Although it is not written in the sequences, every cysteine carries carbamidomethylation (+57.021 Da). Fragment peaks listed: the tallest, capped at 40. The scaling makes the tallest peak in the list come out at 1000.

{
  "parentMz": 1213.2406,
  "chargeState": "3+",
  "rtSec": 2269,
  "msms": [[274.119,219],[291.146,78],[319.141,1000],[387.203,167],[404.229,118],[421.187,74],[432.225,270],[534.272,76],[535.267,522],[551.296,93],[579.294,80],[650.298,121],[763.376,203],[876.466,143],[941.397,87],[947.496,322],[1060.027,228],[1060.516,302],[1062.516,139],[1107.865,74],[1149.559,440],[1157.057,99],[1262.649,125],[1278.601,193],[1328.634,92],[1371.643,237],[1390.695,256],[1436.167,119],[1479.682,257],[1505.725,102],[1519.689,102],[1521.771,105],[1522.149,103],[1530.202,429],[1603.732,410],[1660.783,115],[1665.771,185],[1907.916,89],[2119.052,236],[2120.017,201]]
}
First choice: GNFLFTSESVNEGHPDKICDQISDAILDSCLR
Reliability: 99%
PTMs: only the fixed ones | Molecular formula: C154H241N43O55S2 | Theoretical neutral mass: 3636.6825 Da | Error: +4.8 ppm | Bonds covered: 20 of 31 | Observed mass: 3636.700 Da | Order not shown by the fragments: G1-F3, S9-V10, N11-E12, G13-H14, P15-I18, S29-R32
Fragment annotation: [(535.267, "y4"), (650.298, "y5"), (763.376, "y6"), (876.466, "y7"), (947.496, "y8"), (1062.516, "y9"), (1149.559, "y10"), (1262.649, "y11"), (1390.695, "y12"), (1505.725, "y13"), (1665.771, "y14"), (2119.052, "y18"), (1060.027, "y18++"), (1157.057, "y20++"), (1278.601, "y22++"), (1371.643, "y24++"), (1436.167, "y25++"), (1479.682, "y26++"), (1530.202, "y27++"), (1603.732, "y28++"), (319.141, "b3"), (432.225, "b4"), (579.294, "b5"), (1519.689, "b14"), (291.146, "a3"), (404.229, "a4"), (551.296, "a5"), (421.187, "int EGHP")]

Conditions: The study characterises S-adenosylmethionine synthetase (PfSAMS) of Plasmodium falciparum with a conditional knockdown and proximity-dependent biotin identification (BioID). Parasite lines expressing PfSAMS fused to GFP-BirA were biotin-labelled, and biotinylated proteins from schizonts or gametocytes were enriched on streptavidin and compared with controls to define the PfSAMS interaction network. The sample: organism: Plasmodium falciparum; strain: NF54; extract: streptavidin pull-down of biotinylated proteins; method: nanoLC-MS/MS Orbitrap Exploris 480 DDA positive mode. The enzyme used for digestion was trypsin. Method used for fragmentation: HCD.